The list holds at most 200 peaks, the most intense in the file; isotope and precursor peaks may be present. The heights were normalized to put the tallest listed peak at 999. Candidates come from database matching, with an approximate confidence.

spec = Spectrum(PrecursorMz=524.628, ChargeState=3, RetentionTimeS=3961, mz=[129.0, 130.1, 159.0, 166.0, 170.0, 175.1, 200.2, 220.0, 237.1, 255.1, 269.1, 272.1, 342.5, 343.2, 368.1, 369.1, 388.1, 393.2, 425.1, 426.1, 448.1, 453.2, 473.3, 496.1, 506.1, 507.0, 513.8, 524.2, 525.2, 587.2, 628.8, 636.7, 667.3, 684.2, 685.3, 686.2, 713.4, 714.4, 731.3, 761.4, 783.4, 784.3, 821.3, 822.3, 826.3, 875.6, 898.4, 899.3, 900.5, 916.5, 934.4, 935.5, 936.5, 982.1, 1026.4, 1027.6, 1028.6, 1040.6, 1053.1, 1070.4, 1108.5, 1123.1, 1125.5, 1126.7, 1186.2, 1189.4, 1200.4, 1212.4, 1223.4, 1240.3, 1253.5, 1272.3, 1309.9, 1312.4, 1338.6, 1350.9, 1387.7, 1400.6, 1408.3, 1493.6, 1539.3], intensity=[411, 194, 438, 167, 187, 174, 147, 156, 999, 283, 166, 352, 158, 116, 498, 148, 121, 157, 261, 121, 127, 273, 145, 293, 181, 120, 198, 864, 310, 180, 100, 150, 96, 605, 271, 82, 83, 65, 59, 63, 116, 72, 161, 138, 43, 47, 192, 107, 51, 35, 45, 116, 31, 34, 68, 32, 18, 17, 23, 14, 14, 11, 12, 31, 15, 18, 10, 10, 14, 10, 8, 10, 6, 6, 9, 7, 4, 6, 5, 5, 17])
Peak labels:
m/z 159.0: imm(W)
m/z 175.1: y1
m/z 237.1: y4^2+
m/z 272.1: a2
m/z 342.5: y6^2+
m/z 425.1: y11^3+
m/z 473.3: y4
m/z 513.8: y9^2+
m/z 587.2: y5
m/z 636.7: y11^2+
m/z 667.3: y6-NH3
m/z 684.2: y6
m/z 685.3: y6 iso1
m/z 761.4: a6
m/z 783.4: y7
m/z 784.3: y7 iso1
m/z 898.4: y8
m/z 899.3: y8 iso1
m/z 1026.4: y9
m/z 1027.6: y9 iso1
Peptide: WLFVKDVPNGQLR - 0.99
Modifications: none; Monoisotopic mass: 1570.8620 Da; Cleavages seen: 8 of 12; Observed mass: 1570.862 Da; Order not fixed by the main ion series: W1-L2, F3-V4, G10-L12

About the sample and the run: Sample from Xenopus laevis. The sample: material: egg extract; extract: biotinylated H3.3 N-terminal tail peptide pull-down, streptavidin beads. Digestion was done with trypsin. Mass spectrometer Orbitrap Fusion, fragmentation HCD. Low-resolution MS/MS; allow 0.5 m/z on fragment masses.